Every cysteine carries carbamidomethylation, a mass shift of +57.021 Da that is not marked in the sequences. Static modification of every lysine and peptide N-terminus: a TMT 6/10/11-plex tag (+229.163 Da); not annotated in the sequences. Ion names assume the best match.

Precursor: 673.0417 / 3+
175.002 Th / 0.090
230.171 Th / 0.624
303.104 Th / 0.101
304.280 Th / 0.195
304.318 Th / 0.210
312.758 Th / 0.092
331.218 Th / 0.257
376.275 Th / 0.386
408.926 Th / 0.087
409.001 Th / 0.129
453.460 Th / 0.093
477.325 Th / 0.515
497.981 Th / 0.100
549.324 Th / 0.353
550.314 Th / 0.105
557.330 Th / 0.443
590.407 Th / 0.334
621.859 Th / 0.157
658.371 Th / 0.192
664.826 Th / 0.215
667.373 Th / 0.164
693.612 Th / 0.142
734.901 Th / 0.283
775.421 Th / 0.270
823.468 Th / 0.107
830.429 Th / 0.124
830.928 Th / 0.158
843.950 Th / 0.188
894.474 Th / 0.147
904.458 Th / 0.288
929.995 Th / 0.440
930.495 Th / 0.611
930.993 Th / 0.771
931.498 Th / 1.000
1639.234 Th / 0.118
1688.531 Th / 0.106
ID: unassigned
Precursor neutral mass: 2016.103 Da

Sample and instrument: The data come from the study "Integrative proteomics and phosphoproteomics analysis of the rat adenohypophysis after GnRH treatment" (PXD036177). Sample source (organism): Rattus norvegicus. The sample: material: adenohypophysis; multiplexed conditions: negative control and GnRH (gonadorelin) treated. Proteolysis was carried out with trypsin. Acquisition: HCD on Q Exactive HF.